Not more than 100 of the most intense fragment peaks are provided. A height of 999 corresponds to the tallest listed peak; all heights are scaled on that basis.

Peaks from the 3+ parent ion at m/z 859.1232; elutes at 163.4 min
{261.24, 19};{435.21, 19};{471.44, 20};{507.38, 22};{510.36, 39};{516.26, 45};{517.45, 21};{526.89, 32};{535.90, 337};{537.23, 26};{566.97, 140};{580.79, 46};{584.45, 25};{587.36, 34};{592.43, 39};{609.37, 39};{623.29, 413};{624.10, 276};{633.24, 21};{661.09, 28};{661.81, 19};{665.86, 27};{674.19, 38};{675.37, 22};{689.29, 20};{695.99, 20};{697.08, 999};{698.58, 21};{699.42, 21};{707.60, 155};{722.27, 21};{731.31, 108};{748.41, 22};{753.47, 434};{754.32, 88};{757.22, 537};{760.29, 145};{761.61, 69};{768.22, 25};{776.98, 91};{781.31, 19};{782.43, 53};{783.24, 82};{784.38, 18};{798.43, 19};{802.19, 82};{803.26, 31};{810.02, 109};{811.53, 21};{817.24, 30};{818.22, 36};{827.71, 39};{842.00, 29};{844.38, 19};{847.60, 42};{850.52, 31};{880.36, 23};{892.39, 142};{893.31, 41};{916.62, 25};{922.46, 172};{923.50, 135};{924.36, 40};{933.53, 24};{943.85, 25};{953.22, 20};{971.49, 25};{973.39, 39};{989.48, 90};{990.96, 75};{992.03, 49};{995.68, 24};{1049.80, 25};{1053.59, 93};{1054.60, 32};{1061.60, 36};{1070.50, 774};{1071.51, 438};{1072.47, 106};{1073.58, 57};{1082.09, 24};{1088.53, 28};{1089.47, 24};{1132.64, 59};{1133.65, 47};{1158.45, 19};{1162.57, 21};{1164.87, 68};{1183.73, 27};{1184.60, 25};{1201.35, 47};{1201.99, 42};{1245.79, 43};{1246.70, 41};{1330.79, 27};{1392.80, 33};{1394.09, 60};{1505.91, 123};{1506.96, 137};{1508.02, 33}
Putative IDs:
1) (+229.16)-EMLDGFPILFIPGNAGSANQVR [near certain, 99%]
PTMs: a TMT 6/10/11-plex tag on the N-terminus
Elemental formula: C113[13C]4H184N29[15N]O33S
Calculated mass: 2574.3467 Da
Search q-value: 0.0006
Protein match: Hydrolase (PAPYR_455, A0ABQ8UVR1)
Species: Paratrimastix pyriformis
Measured neutral mass: 2574.348 Da
Peak identities: 516.26 y4, 535.90 y11++, 566.97 b8++, 587.36 y5, 592.43 y12++, 623.29 b9++, 665.86 y13++, 697.08 b10++, 731.31 y7, 753.47 b11++, 802.19 b12++, 892.39 y17-NH3++ or y17-H2O++, 922.46 b6, 973.39 y10, 1070.50 y11, 1071.51 y11 M+1, 1132.64 b8, 1133.65 b8 M+1, 1183.73 y12, 1184.60 y12 M+1, 1245.79 b9, 1246.70 b9 M+1, 1330.79 y13, 1392.80 b10, 1505.91 b11, 1506.96 b11 M+1

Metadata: In terms of species, the sample is from Paratrimastix pyriformis. Proteolysis: trypsin. Run on Orbitrap Fusion, fragmented with CID. Fragments were measured at unit resolution, so match them within 0.5 m/z.